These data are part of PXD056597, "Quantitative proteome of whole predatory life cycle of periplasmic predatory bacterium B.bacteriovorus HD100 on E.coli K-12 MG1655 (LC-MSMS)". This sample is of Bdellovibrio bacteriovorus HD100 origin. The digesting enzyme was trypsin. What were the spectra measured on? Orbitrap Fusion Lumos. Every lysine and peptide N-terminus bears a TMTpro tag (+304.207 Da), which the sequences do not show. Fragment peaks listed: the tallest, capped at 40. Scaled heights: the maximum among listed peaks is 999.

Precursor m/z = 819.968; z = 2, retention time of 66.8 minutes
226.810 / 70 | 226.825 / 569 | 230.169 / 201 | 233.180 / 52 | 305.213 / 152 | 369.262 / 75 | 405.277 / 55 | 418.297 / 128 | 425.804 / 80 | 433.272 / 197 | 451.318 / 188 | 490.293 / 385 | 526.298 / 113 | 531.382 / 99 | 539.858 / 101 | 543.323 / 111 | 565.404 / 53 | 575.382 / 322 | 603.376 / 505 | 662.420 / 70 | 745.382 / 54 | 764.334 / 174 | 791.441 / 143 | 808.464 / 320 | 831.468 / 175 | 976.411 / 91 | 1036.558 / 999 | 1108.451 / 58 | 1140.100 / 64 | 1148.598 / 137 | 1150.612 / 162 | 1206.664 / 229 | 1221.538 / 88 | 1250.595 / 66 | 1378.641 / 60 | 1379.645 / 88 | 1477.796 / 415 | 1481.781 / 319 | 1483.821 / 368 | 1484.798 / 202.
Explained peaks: 305.21 whole tag | 405.28 a1 | 433.27 b1 | 490.29 b2 | 526.30 y5-NH3 | 543.32 y5 | 575.38 a3 | 603.38 b3 | 791.44 y8-NH3 | 808.46 y8 | 831.47 b5 | 1036.56 y10 | 1206.66 y12
First choice: QGIPMPPAPGITR (strong)
Calculated monoisotopic mass: 1637.9248 Da; Explained intensity: 48%; Bonds covered: 5 of 12; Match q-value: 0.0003; From protein: ABC-type lipoprotein transporter, permease protein (lolC2, Q6MIJ1); Protein's organism: Bdellovibrio bacteriovorus; Precursor neutral mass: 1637.921 Da; Order taken from the database: P4-M5, P6-A8, P9-R13